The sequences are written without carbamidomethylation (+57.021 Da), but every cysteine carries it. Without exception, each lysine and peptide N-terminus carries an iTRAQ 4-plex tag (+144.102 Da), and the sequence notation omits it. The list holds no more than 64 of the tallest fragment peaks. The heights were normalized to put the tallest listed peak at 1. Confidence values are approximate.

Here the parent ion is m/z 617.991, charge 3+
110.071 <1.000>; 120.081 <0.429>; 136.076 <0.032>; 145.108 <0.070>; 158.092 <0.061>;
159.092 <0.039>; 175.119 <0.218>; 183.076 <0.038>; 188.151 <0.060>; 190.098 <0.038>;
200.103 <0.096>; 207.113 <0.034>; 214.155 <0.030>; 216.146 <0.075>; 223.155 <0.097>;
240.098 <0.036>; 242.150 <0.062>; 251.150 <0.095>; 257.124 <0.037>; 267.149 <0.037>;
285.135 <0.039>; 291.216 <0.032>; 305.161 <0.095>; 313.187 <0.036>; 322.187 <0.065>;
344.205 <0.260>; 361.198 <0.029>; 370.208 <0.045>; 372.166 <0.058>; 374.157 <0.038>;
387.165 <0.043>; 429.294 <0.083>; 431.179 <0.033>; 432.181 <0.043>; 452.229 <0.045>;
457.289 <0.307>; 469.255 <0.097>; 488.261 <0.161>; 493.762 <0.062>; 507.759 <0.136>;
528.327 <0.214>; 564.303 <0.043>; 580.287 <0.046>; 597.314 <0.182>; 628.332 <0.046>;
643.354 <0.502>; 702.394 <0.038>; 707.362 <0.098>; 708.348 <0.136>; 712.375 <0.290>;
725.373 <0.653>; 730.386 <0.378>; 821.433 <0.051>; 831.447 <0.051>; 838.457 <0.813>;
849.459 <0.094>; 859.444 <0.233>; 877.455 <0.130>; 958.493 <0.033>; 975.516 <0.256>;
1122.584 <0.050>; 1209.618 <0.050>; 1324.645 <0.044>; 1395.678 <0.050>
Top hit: AQLADSFHLQQFFR
Probability: 99%
Modified residues: only the fixed ones
Chemical formula: C83[13C]3H126N23[15N]O22
Intensity explained: 91%
Backbone bonds with an ion: 13 of 13
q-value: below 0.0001
Protein's organism: Mus musculus
Order not shown by the fragments: none
Annotation:
110.071 <1.000> imm H; 120.081 <0.429> imm F; 136.076 <0.032> ?; 145.108 <0.070> tag ion; 158.092 <0.061> y1-17;
159.092 <0.039> ?; 175.119 <0.218> y1; 183.076 <0.038> ?; 188.151 <0.060> a1; 190.098 <0.038> ?;
200.103 <0.096> ?; 207.113 <0.034> ?; 214.155 <0.030> QL-28 internal; 216.146 <0.075> b1; 223.155 <0.097> HL-28 internal;
240.098 <0.036> ?; 242.150 <0.062> QL internal; 251.150 <0.095> HL internal; 257.124 <0.037> QQ internal; 267.149 <0.037> ?;
285.135 <0.039> FH internal; 291.216 <0.032> ?; 305.161 <0.095> y2-17; 313.187 <0.036> QLA internal; 322.187 <0.065> y2;
344.205 <0.260> b2; 361.198 <0.029> ?; 370.208 <0.045> LQQ internal; 372.166 <0.058> SFH internal; 374.157 <0.038> ?;
387.165 <0.043> ?; 429.294 <0.083> a3; 431.179 <0.033> ?; 432.181 <0.043> ?; 452.229 <0.045> y3-17;
457.289 <0.307> b3; 469.255 <0.097> y3; 488.261 <0.161> y7^2; 493.762 <0.062> ?; 507.759 <0.136> b8^2;
528.327 <0.214> b4; 564.303 <0.043> b9^2; 580.287 <0.046> y4-17; 597.314 <0.182> y4; 628.332 <0.046> b10^2;
643.354 <0.502> b5; 702.394 <0.038> a6; 707.362 <0.098> ?; 708.348 <0.136> y5-17; 712.375 <0.290> b6-18;
725.373 <0.653> y5; 730.386 <0.378> b6; 821.433 <0.051> y6-17; 831.447 <0.051> ?; 838.457 <0.813> y6;
849.459 <0.094> a7; 859.444 <0.233> b7-18; 877.455 <0.130> b7; 958.493 <0.033> y7-17; 975.516 <0.256> y7;
1122.584 <0.050> y8; 1209.618 <0.050> y9; 1324.645 <0.044> y10; 1395.678 <0.050> y11

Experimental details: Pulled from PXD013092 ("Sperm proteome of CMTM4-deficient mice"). The specimen is from Mus musculus. Conditions of this sample: material: sperm; itraq mix: Cmtm4 knockout and wild type. Digested with trypsin. For these measurements the instrument was Q Exactive.